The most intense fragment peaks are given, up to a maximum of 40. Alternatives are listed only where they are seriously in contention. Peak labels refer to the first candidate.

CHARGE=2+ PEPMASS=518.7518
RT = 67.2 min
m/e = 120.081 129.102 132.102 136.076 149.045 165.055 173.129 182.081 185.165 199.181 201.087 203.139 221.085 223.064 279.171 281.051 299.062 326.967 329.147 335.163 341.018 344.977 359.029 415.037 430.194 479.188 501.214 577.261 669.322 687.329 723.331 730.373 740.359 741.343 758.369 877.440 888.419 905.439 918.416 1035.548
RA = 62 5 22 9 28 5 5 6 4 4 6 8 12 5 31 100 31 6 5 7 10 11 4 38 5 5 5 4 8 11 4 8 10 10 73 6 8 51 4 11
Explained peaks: y1 +I at 132.102, y2 +A at 203.139, b2 +AE at 201.087, b3 +Q at 329.147, b4 +T at 430.194, b5 +F at 577.261, imm(F) at 120.081
Candidate: AEQTFEQAI, probability 0.99
PTMs: none
Precursor error: +1.7 ppm
Intensity explained: 17%
Cleavages seen: 6 of 8
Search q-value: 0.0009
Measured neutral mass: 1035.489 Da
Residues the ladder does not order: A1-E2, E6-Q7

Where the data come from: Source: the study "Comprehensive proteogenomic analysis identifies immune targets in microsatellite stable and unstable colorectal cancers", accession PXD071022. The analysed material came from Homo sapiens. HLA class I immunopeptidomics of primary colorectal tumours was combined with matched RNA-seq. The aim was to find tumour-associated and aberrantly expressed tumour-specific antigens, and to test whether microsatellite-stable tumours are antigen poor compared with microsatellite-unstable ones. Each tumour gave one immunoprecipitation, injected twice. Experimental condition: material: primary tumor tissue (large intestine); clinical group: mucinous adenocarcinoma; extract: HLA class I peptides (W6/32 immunoprecipitation). These are peptides measured without any protease digest. Instrument of acquisition: Orbitrap Ascend.